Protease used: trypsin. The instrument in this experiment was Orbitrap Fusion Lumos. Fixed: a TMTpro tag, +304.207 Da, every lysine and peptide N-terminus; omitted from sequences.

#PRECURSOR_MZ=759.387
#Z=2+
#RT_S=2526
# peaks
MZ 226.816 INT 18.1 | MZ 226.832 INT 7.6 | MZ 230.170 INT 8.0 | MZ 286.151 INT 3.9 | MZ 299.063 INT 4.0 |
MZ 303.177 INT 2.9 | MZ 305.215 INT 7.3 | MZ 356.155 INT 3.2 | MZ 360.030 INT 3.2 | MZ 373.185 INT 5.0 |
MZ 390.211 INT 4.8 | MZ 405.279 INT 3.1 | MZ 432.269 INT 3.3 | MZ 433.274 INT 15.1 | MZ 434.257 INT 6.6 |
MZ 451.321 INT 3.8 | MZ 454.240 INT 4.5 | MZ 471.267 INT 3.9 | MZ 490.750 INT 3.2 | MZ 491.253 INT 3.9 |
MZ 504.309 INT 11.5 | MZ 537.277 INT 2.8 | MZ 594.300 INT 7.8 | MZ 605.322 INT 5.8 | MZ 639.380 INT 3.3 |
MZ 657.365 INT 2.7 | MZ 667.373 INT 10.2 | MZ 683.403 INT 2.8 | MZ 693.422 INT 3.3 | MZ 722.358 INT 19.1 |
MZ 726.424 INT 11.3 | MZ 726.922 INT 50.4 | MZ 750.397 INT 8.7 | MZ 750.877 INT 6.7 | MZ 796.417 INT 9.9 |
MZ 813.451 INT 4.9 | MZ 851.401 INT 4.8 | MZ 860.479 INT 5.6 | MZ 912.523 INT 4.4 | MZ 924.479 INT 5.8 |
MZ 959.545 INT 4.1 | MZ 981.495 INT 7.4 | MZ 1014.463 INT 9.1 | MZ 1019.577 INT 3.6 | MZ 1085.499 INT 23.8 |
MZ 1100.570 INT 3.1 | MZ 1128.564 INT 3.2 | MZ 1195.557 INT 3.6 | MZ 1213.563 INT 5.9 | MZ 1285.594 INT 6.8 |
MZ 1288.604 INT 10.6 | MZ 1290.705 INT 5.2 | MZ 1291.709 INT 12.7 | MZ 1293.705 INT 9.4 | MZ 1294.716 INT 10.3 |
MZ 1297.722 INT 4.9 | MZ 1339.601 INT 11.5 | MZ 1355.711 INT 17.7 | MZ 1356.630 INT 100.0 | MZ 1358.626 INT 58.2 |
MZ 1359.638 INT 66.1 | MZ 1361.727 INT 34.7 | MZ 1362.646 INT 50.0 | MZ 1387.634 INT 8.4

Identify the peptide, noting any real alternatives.
QAYEQGFSQR [high, 99%]

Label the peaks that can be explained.
y_2 at 303.18 | y_3 at 390.21 | y_4 at 537.28 | y_5 at 594.30 | y_6 at 722.36 | y_7 at 851.40 | y_8 at 1014.46 | y_9 at 1085.50 | b_1 at 433.27 | b_2 at 504.31 | b_3 at 667.37 | b_4 at 796.42 | b_5 at 924.48 | b_6 at 981.50 | b_7 at 1128.56 | y_2-17 at 286.15 | y_3-17 at 373.19 | a_1 at 405.28 | a_3 at 639.38 | a_7 at 1100.57 | precursor-17(2+) at 750.88 | tag ion at 305.22
Likely interfering peptide: NGEVGVVSPAQR/2 at m/z 758.92, with y_4 at 471.27 | b_3 at 605.32 | y_6 at 657.37 | b_6 at 860.48 | y_9 at 912.52 | b_7 at 959.55